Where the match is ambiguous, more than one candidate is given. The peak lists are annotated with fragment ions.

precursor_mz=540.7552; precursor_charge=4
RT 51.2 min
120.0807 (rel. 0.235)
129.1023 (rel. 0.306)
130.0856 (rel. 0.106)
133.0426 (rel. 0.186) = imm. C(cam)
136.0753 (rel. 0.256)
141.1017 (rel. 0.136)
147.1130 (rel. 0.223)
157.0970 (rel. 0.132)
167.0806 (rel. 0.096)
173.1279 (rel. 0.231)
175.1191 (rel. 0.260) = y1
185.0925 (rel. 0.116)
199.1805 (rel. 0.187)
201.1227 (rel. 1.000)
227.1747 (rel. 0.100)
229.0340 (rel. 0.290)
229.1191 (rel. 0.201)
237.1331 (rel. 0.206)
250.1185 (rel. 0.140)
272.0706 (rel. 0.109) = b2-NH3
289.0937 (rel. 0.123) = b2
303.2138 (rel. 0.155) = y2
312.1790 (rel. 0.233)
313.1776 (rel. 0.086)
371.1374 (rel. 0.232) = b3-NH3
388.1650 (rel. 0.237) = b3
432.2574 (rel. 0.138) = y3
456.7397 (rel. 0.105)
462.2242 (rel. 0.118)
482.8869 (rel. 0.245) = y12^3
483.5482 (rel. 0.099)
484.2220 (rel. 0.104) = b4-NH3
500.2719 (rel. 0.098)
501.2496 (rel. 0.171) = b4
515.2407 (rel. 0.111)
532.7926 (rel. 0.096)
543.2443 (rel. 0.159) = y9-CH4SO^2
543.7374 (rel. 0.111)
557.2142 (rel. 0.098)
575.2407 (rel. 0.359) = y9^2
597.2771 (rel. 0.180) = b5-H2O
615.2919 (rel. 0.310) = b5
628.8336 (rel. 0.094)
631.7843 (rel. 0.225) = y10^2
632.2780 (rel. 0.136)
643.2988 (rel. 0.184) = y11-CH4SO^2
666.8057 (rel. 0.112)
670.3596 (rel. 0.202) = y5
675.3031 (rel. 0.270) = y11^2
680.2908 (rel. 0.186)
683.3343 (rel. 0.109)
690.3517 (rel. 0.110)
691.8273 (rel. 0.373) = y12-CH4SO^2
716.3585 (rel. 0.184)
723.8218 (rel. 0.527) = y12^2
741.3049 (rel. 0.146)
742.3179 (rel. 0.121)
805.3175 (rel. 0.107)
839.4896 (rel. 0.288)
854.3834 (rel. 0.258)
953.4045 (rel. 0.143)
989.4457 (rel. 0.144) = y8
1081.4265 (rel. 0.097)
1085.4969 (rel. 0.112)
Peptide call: QC[Carbamidomethyl]VINVPSLC[Carbamidomethyl]GM[Oxidation]DHTEKR
Match confidence: high
Theoretical neutral mass: 2158.9922 Da
Cleavages seen: 13 of 17
Protein match: Protein kinase C alpha type (PRKCA, P17252)
Location: 142-159
Organism: Homo sapiens
Measured neutral mass: 2158.992 Da

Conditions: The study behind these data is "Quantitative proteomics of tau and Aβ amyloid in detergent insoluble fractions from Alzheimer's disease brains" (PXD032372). Source organism: Homo sapiens. Experimental condition: material: frontal cortex; clinical group: Alzheimer's disease. Proteins were subjected to digestion with trypsin. Data were collected with HCD fragmentation on Orbitrap Eclipse.